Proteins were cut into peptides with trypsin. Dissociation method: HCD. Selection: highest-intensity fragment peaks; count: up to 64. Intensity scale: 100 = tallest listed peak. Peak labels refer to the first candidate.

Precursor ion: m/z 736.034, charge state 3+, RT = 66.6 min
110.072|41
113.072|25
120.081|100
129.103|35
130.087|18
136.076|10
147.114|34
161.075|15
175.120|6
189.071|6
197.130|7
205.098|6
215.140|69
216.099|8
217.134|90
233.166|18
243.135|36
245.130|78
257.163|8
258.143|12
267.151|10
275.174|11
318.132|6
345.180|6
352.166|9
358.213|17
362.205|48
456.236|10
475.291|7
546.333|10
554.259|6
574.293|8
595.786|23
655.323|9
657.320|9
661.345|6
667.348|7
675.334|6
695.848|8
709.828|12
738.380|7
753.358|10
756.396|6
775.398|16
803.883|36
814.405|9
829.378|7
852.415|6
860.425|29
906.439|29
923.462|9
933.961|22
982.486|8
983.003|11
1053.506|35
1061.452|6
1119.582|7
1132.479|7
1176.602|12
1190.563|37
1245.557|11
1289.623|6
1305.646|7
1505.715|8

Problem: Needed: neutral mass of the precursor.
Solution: 2205.080 Da, obtained as 3 × (m/z − 1.00728).

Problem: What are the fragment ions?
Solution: 120.081 Imm-F | 217.134 int(PF-28) | 245.130 int(PF) | 215.140 a2 | 362.205 y3 | 110.072 Imm-H | 1190.563 y10 | 243.135 b2 | 803.883 y14^2+ | 1053.506 y9 | 129.103 y1-18 | 147.114 y1 | 906.439 y8 | 860.425 y15^2+ | 595.786 y10^2+ | 933.961 y16^2+ | 130.087 y1-17 | 358.213 int(PFI) | 775.398 y7 | 258.143 y2-17 | 275.174 y2 | 546.333 y5 | 753.358 y13^2+ | 655.323 y17^3+ | 216.099 int(SQ) | 695.848 y12^2+ | 574.293 int(PFITD) | 257.163 y2-18 | 982.486 y17^2+ | 1505.715 y13 | 475.291 y4 | 675.334 int(PFITDT) | 345.180 y3-17 | 1289.623 y11 | 318.132 int(TDT)

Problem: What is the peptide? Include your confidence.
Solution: LEPFITDTVHFMNDAISQK
Conf.: 0.99
Alternatives: nothing close